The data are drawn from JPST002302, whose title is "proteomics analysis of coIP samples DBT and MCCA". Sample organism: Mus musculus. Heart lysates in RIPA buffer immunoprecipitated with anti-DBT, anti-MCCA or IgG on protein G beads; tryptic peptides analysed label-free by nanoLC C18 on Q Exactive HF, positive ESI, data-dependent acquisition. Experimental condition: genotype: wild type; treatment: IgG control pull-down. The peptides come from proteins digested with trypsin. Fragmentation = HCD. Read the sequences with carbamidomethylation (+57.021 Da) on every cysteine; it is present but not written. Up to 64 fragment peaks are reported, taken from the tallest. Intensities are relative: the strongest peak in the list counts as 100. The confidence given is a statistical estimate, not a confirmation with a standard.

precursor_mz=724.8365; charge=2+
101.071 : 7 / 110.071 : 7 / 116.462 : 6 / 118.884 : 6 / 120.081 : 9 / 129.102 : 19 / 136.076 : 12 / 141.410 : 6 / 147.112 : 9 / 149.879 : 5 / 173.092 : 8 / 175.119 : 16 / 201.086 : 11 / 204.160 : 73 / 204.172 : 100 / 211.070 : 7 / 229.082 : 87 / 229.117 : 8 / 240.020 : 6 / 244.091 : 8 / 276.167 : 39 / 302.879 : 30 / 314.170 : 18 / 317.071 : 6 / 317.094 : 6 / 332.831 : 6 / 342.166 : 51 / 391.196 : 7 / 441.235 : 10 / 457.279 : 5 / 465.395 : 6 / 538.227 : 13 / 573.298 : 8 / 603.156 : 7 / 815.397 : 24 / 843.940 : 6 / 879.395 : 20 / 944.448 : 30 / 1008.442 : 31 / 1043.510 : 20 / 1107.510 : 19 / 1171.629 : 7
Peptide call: [Acetyl]-ADIVENQVM[Oxidation]DTR
Confidence: fairly high
Molecular formula: C58H97N17O24S
Monoisotopic mass: 1447.6613 Da
Share of listed intensity explained: 56%
Bond coverage: 8 of 11
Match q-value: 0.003
From protein: Glutathione S-transferase Mu 1 (Gstm1, P10649)
Residues: 97-108
Labelled peaks:
| m/z | ion |
|---|---|
| 101.071 | immonium Q |
| 175.119 | y1 |
| 201.086 | a2 |
| 211.070 | b2-H2O |
| 229.082 | b2 |
| 229.117 | internal DI |
| 244.091 | internal EN |
| 276.167 | y2 |
| 314.170 | a3 |
| 342.166 | b3 |
| 391.196 | y3 |
| 441.235 | b4 |
| 538.227 | y4 |
| 573.298 | y5-CH4SO |
| 815.397 | y7-CH4SO |
| 879.395 | y7 |
| 944.448 | y8-CH4SO |
| 1008.442 | y8 |
| 1043.510 | y9-CH4SO |
| 1107.510 | y9 |